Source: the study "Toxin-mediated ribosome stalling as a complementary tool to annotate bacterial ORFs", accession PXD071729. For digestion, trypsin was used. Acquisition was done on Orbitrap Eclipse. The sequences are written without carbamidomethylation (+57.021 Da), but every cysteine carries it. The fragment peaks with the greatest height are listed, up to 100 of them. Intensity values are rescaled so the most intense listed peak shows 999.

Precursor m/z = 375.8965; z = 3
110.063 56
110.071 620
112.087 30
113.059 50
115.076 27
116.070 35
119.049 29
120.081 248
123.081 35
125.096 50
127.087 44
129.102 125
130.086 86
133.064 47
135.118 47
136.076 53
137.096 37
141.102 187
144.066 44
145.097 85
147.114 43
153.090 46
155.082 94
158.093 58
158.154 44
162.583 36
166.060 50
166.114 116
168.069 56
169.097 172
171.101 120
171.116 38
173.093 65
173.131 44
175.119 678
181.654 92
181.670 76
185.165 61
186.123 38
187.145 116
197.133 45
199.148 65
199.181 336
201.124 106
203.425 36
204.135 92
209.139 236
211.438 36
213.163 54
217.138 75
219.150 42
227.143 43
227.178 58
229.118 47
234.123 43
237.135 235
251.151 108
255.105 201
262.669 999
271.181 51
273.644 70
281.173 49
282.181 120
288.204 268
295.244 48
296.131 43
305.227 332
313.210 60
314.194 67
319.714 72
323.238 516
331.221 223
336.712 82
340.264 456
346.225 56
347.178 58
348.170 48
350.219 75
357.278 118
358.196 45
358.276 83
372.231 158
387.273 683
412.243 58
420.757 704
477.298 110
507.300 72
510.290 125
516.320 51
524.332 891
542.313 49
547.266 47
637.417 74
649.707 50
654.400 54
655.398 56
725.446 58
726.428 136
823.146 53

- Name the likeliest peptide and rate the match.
  ATLPALIDRR
Posterior probability: 0.99

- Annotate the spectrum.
  - y7²⁺, 420.757
- y1, 175.119
- y2, 331.221
- y6²⁺, 372.231
- y6-NH3, 726.428
- internal PALID, 510.290
- internal LPA, 282.181
- y2²⁺, 166.114
- y8²⁺, 477.298
- b2-H2O, 155.082
- a2, 145.097
- y5²⁺, 336.712
- y2-NH3, 314.194
- b2, 173.093
- y2-H2O, 313.210
- y7-NH3²⁺, 412.243
- y1-NH3, 158.093
- y6-H2O, 725.446
- y5-H2O, 654.400
- imm(R-NH3), 112.087

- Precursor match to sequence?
  Against the calculated m/z of 375.8961, the error is +1.0 ppm.

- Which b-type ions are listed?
  b2.

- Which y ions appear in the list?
  y1, y2, y5, y6, y7 and y8.